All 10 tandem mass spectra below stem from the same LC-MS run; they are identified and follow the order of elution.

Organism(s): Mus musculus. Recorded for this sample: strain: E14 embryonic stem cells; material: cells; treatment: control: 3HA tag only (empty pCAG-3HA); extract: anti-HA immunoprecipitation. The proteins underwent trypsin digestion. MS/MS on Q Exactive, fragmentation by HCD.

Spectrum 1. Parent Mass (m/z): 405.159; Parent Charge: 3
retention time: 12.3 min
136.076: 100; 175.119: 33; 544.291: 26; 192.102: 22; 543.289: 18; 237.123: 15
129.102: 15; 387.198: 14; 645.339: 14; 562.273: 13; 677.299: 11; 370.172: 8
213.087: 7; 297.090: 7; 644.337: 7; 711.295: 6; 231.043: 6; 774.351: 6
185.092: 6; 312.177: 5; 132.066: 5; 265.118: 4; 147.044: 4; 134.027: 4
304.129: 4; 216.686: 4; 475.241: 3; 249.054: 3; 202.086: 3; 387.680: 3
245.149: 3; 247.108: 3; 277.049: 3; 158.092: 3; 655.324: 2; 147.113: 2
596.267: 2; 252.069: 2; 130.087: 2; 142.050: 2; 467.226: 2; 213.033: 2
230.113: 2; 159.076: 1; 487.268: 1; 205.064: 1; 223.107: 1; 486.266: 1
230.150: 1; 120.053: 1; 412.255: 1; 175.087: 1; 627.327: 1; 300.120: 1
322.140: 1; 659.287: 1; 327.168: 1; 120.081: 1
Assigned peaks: 175.119 = y(1) +R, 312.177 = y(2) +H, 475.241 = y(3) +Y, 562.273 = y(4) +S, 677.299 = y(5) +D, 774.351 = y(6) +P, 387.680 = y(6) 2+, 158.092 = y(1)-NH3, 659.287 = y(5)-H2O, 297.090 = a(2), 185.092 = internal DP-CO, 213.087 = internal DP, 249.054 = internal C[+58.0055]D-CO, 277.049 = internal C[+58.0055]D, 300.120 = internal PDS, 136.076 = immonium Y
Best candidate: YC[+58.0055]DPDSYHR, 90%
From protein: Splicing factor U2AF 65 kDa subunit (U2af2, P26369)
Protein's organism: Mus musculus
Another precursor seems to contribute: YTGVPDR [z=2] - 265.118 = b(2), 322.140 = b(3), 387.198 = y(3), 486.266 = y(4), 543.289 = y(5), 644.337 = y(6)

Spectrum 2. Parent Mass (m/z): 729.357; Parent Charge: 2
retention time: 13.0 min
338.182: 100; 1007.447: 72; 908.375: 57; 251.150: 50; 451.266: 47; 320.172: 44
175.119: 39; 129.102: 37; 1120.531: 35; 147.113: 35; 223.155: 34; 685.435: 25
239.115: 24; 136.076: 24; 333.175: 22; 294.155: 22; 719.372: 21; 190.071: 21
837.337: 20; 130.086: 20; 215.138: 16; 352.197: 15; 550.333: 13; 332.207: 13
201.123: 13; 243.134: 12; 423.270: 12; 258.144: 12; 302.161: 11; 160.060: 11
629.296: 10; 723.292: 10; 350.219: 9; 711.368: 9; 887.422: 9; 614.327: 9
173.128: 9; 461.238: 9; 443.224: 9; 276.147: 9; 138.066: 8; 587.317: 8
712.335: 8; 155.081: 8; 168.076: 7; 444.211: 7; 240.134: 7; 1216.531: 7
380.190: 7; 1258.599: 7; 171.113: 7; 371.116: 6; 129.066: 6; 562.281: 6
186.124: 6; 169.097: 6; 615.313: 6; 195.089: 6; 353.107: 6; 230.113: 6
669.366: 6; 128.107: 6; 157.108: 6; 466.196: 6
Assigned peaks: 147.113 = y(1) +K, 333.175 = y(3) +GE, 461.238 = y(4) +Q, 562.281 = y(5) +T, 723.292 = y(6) +C[+58.0055], 837.337 = y(7) +N, 908.375 = y(8) +A, 1007.447 = y(9) +V, 1120.531 = y(10) +L, 629.296 = y(11) 2+ +H, 201.123 = b(2) +VT, 338.182 = b(3) +H, 451.266 = b(4) +L, 550.333 = b(5) +V, 129.102 = y(1)-H2O, 130.086 = y(1)-NH3, 258.144 = y(2)-H2O, 443.224 = y(4)-H2O, 444.211 = y(4)-NH3, 320.172 = b(3)-H2O, 173.128 = a(2), 423.270 = a(4), 171.113 = internal VA, 223.155 = internal HL-CO, 230.113 = internal TQ, 239.115 = internal TH, 251.150 = internal HL, 350.219 = internal HLV, 352.197 = internal THL
Best candidate: VTHLVANC[+58.0055]TQGEK, 90%
From protein: Protein ECT2 (Ect2, Q07139)
Protein's organism: Mus musculus

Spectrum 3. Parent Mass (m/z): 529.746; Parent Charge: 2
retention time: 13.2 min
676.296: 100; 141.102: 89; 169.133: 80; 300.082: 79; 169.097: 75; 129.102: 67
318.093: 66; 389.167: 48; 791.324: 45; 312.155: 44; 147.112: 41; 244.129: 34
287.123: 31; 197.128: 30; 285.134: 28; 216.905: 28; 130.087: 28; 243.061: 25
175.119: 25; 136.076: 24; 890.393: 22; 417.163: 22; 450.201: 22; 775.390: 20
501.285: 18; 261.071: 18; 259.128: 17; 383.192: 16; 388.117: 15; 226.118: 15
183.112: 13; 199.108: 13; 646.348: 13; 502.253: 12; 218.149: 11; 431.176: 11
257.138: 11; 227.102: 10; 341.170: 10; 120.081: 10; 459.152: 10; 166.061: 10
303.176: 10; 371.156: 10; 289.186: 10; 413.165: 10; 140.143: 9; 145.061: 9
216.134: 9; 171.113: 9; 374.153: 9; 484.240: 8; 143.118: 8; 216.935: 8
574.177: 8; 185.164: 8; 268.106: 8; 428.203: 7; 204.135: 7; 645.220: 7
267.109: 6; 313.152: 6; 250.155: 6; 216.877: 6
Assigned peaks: 147.112 = y(1) +K, 218.149 = y(2) +A, 289.186 = y(3) +A, 450.201 = y(4) +C[+58.0055], 676.296 = y(6) +PE, 791.324 = y(7) +D, 890.393 = y(8) +V, 169.097 = b(2) +AP, 383.192 = b(4) +VD, 129.102 = y(1)-H2O, 130.087 = y(1)-NH3, 250.155 = b(3)-H2O, 141.102 = a(2), 312.155 = internal PVD, 388.117 = internal PEC[+58.0055], 459.152 = internal PEC[+58.0055]A
Best candidate: APVDPEC[+58.0055]AAK, 90%
From protein: Poly [ADP-ribose] polymerase 2 (Parp2, O88554)
Protein's organism: Mus musculus

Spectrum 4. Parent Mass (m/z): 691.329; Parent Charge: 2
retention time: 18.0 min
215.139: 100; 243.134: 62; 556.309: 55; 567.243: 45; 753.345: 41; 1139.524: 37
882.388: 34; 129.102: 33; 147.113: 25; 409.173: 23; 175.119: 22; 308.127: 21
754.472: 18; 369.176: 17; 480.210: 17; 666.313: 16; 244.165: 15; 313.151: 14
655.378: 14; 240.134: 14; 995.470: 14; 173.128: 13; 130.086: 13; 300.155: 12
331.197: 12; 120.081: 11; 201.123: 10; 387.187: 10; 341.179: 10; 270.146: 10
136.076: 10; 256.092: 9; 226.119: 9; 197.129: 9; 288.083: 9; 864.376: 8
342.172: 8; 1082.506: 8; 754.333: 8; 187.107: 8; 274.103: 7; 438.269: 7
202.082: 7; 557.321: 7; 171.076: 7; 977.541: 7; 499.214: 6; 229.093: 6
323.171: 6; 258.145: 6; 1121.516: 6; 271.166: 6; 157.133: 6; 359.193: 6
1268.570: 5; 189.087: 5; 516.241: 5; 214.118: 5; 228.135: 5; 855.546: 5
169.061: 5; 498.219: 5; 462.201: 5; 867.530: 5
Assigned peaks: 147.113 = y(1) +K, 308.127 = y(2) +C[+58.0055], 409.173 = y(3) +T, 480.210 = y(4) +A, 567.243 = y(5) +S, 666.313 = y(6) +V, 753.345 = y(7) +S, 882.388 = y(8) +E, 995.470 = y(9) +L, 1082.506 = y(10) +S, 1139.524 = y(11) +G, 1268.570 = y(12) +E, 243.134 = b(2) +LE, 300.155 = b(3) +G, 387.187 = b(4) +S, 129.102 = y(1)-H2O, 130.086 = y(1)-NH3, 462.201 = y(4)-H2O, 864.376 = y(8)-H2O, 1121.516 = y(11)-H2O, 369.176 = b(4)-H2O, 215.139 = a(2), 359.193 = a(4), 173.128 = internal SL-CO, 187.107 = internal SV, 201.123 = internal SL, 240.134 = internal GSL-H2O, 256.092 = internal EGS-H2O, 258.145 = internal GSL, 274.103 = internal EGS
Best candidate: LEGSLESVSATC[+58.0055]K, 90%
From protein: Centrosomal protein of 63 kDa (Cep63, Q3UPP8)
Protein's organism: Mus musculus

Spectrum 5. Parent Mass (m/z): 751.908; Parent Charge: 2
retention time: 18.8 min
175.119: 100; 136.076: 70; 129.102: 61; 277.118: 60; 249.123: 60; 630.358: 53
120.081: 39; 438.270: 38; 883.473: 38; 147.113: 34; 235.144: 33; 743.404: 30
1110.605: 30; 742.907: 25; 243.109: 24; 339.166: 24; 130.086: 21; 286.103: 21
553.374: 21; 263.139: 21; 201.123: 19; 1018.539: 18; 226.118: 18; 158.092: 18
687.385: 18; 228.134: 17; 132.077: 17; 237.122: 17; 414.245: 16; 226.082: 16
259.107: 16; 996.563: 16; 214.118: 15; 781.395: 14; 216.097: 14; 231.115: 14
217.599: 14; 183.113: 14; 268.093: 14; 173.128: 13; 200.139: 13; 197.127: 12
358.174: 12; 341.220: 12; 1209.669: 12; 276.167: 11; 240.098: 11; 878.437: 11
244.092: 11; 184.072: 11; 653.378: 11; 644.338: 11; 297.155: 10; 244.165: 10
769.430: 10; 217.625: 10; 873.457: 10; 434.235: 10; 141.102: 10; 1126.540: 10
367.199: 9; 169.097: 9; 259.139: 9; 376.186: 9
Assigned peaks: 175.119 = y(1) +R, 276.167 = y(2) +T, 434.235 = y(4) +AS, 630.358 = y(6) +PV, 687.385 = y(12) 2+, 277.118 = b(2) +EF, 376.186 = b(3) +V, 873.457 = b(7), 158.092 = y(1)-NH3, 259.139 = y(2)-NH3, 769.430 = y(7)-NH3, 883.473 = y(8)-NH3, 996.563 = y(9)-NH3, 1110.605 = y(10)-NH3, 1209.669 = y(11)-NH3, 259.107 = b(2)-H2O, 358.174 = b(3)-H2O, 249.123 = a(2), 742.907 = precursor-H2O 2+, 197.127 = internal PV, 200.139 = internal NL-CO, 214.118 = internal VN, 228.134 = internal NL, 120.081 = immonium F, 743.404 = precursor-H2O 2+ 13C
Best candidate: EFVNLNRPVASTR, 99%
Monoisotopic mass: 1501.8001 Da
Intensity explained: 47%
From protein: 18S rRNA aminocarboxypropyltransferase (Tsr3, Q5HZH2)
Protein's organism: Mus musculus

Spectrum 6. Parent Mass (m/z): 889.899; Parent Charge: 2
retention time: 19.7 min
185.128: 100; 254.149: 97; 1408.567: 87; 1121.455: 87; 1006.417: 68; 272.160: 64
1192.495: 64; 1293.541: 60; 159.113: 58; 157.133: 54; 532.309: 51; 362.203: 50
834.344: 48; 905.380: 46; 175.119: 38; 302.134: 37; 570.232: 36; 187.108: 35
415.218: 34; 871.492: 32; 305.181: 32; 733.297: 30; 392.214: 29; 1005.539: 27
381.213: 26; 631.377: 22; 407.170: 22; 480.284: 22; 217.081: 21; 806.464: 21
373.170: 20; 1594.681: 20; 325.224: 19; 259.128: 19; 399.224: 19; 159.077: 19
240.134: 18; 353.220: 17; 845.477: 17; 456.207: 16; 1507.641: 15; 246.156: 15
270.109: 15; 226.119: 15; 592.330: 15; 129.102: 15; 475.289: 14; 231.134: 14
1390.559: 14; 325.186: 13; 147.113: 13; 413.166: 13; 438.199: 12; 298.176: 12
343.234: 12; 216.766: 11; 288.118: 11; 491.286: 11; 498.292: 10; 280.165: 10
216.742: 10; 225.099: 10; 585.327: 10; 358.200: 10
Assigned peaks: 175.119 = y(1) +R, 246.156 = y(2) +A, 407.170 = y(3) +C[+58.0055], 570.232 = y(4) +Y, 733.297 = y(5) +Y, 834.344 = y(6) +T, 905.380 = y(7) +A, 1121.455 = y(9) +DT, 1192.495 = y(10) +A, 1293.541 = y(11) +T, 1408.567 = y(12) +D, 1507.641 = y(13) +V, 185.128 = b(2) +IA, 272.160 = b(3) +S, 1390.559 = y(12)-H2O, 254.149 = b(3)-H2O, 353.220 = b(4)-H2O, 157.133 = a(2), 159.077 = internal AS, 159.113 = internal SV-CO, 187.108 = internal SV, 217.081 = internal DT, 270.109 = internal DTA-H2O, 288.118 = internal DTA, 302.134 = internal SVD, 373.170 = internal ASVD
Best candidate: IASVDTADTATYYC[+58.0055]AR, 90%

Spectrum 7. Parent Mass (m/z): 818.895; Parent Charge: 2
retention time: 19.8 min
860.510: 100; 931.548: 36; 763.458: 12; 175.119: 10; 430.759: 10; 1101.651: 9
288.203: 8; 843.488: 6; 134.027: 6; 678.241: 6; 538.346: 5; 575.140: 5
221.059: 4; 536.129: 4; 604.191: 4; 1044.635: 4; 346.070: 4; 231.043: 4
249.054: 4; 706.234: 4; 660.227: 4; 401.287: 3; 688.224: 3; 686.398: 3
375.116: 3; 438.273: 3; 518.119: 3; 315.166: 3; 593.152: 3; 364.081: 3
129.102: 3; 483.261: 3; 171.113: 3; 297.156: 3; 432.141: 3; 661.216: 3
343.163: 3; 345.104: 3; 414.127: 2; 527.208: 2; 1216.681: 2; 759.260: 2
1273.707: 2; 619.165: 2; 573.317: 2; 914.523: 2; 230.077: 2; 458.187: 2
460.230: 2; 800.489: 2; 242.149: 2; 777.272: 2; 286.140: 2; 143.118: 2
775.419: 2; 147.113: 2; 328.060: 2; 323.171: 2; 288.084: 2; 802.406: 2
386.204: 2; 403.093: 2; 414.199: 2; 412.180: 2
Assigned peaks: 175.119 = y(1) +R, 288.203 = y(2) +I, 401.287 = y(3) +L, 538.346 = y(4) +H, 763.458 = y(6) +PQ, 860.510 = y(7) +P, 430.759 = y(7) 2+, 931.548 = y(8) +A, 1044.635 = y(9) +L, 1101.651 = y(10) +G, 1216.681 = y(11) +D, 1273.707 = y(12) +G, 249.054 = b(2) +C[+58.0055]S, 364.081 = b(3) +D, 536.129 = b(5) +GD, 593.152 = b(6) +G, 706.234 = b(7) +L, 777.272 = b(8) +A, 843.488 = y(7)-NH3, 914.523 = y(8)-NH3, 231.043 = b(2)-H2O, 346.070 = b(3)-H2O, 403.093 = b(4)-H2O, 518.119 = b(5)-H2O, 575.140 = b(6)-H2O, 688.224 = b(7)-H2O, 759.260 = b(8)-H2O, 134.027 = a(1), 221.059 = a(2), 678.241 = a(7), 143.118 = internal GL-CO, 171.113 = internal GL, 230.077 = internal GDG, 242.149 = internal GLA, 286.140 = internal DGL, 288.084 = internal DGD, 323.171 = internal PPQ, 343.163 = internal GDGL, 345.104 = internal DGDG, 375.116 = internal SDGD, 460.230 = internal PPQH, 573.317 = internal PPQHL, 686.398 = internal PPQHLI
Best candidate: C[+58.0055]SDGDGLAPPQHLIR, 90%

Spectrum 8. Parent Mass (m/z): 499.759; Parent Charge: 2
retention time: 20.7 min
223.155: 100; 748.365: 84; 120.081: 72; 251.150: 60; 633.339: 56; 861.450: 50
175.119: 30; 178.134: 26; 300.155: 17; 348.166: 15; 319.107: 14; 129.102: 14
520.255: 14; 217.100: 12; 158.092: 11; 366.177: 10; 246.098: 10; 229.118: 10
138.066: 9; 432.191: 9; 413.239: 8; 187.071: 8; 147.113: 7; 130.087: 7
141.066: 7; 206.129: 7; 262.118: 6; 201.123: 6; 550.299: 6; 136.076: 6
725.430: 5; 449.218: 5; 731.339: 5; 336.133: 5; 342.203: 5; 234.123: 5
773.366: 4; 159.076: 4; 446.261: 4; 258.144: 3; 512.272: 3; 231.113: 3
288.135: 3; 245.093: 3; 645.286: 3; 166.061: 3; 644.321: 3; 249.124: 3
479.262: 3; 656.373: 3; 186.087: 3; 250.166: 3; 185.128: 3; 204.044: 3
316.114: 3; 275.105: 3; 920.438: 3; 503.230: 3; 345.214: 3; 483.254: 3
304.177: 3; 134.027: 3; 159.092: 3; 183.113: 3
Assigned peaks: 175.119 = y(1) +R, 336.133 = y(2) +C[+58.0055], 449.218 = y(3) +L, 520.255 = y(4) +A, 633.339 = y(5) +L, 748.365 = y(6) +D, 861.450 = y(7) +L, 251.150 = b(2) +HL, 366.177 = b(3) +D, 479.262 = b(4) +L, 550.299 = b(5) +A, 158.092 = y(1)-NH3, 319.107 = y(2)-NH3, 432.191 = y(3)-NH3, 503.230 = y(4)-NH3, 731.339 = y(6)-NH3, 348.166 = b(3)-H2O, 223.155 = a(2), 185.128 = internal LA, 201.123 = internal LD-CO, 229.118 = internal LD, 275.105 = internal LC[+58.0055], 300.155 = internal DLA, 342.203 = internal LDL, 413.239 = internal LDLA
Best candidate: HLDLALC[+58.0055]R, 90%
From protein: Lamina-associated polypeptide 2, isoforms alpha/zeta (Tmpo, Q61033)
Protein's organism: Mus musculus

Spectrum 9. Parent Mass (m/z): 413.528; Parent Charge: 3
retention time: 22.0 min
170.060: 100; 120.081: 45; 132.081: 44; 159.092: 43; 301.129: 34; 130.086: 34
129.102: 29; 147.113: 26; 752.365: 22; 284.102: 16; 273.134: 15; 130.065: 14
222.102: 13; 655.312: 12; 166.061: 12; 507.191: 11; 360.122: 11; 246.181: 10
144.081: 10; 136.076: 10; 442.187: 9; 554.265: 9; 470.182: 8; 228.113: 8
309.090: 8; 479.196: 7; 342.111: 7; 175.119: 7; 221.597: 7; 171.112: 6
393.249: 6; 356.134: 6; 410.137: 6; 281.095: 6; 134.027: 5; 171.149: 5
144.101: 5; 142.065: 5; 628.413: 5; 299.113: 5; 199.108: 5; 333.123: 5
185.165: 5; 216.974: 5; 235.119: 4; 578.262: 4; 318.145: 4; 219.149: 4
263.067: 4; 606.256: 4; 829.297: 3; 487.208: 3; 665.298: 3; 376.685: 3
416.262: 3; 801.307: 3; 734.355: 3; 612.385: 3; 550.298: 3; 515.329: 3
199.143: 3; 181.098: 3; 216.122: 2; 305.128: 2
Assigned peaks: 147.113 = y(1) +K, 246.181 = y(2) +V, 393.249 = y(3) +F, 554.265 = y(4) +C[+58.0055], 655.312 = y(5) +T, 752.365 = y(6) +P, 376.685 = y(6) 2+, 487.208 = b(3) +WYH, 129.102 = y(1)-H2O, 130.086 = y(1)-NH3, 734.355 = y(6)-H2O, 342.111 = internal PTC[+58.0055]-H2O, 360.122 = internal PTC[+58.0055], 410.137 = internal TC[+58.0055]F, 507.191 = internal PTC[+58.0055]F, 606.256 = internal PTC[+58.0055]FV, 120.081 = immonium F, 136.076 = immonium Y, 159.092 = immonium W
Best candidate: WYHPTC[+58.0055]FVK, 90%
From protein: Poly [ADP-ribose] polymerase 1 (Parp1, P11103)
Protein's organism: Mus musculus

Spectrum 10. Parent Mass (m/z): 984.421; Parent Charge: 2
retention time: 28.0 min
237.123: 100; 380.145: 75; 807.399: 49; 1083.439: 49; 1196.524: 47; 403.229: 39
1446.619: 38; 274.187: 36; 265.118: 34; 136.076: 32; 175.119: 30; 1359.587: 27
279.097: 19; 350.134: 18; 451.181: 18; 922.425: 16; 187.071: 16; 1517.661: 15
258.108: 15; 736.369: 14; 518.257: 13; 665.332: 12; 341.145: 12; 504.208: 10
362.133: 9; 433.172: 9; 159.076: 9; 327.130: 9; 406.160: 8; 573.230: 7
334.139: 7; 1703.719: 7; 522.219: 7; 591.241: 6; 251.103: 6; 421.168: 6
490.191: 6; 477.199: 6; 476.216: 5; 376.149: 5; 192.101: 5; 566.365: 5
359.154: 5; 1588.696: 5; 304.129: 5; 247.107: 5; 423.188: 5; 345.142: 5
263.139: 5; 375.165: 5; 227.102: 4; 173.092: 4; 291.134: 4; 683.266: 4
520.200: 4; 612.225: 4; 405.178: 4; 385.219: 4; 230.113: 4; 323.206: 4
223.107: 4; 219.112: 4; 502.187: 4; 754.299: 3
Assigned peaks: 175.119 = y(1) +R, 274.187 = y(2) +V, 403.229 = y(3) +E, 518.257 = y(4) +D, 736.369 = y(6) +AF, 807.399 = y(7) +A, 922.425 = y(8) +D, 1083.439 = y(9) +C[+58.0055], 1196.524 = y(10) +L, 1359.587 = y(11) +Y, 1446.619 = y(12) +S, 1517.661 = y(13) +A, 1588.696 = y(14) +A, 1703.719 = y(15) +D, 265.118 = b(2) +TY, 380.145 = b(3) +D, 451.181 = b(4) +A, 522.219 = b(5) +A, 385.219 = y(3)-H2O, 247.107 = b(2)-H2O, 362.133 = b(3)-H2O, 433.172 = b(4)-H2O, 504.208 = b(5)-H2O, 591.241 = b(6)-H2O, 754.299 = b(7)-H2O, 237.123 = a(2), 423.188 = a(4), 159.076 = internal AS, 187.071 = internal DA, 219.112 = internal AF, 223.107 = internal SY-CO, 230.113 = internal AAS, 251.103 = internal SY, 258.108 = internal DAA, 279.097 = internal YD, 334.139 = internal AFD, 345.142 = internal DAAS, 350.134 = internal YDA, 405.178 = internal DAAF, 421.168 = internal YDAA, 136.076 = immonium Y
Best candidate: TYDAASYLC[+58.0055]DAAFDEVR, 90%
From protein: Lamina-associated polypeptide 2, isoforms alpha/zeta (Tmpo, Q61033)
Protein's organism: Mus musculus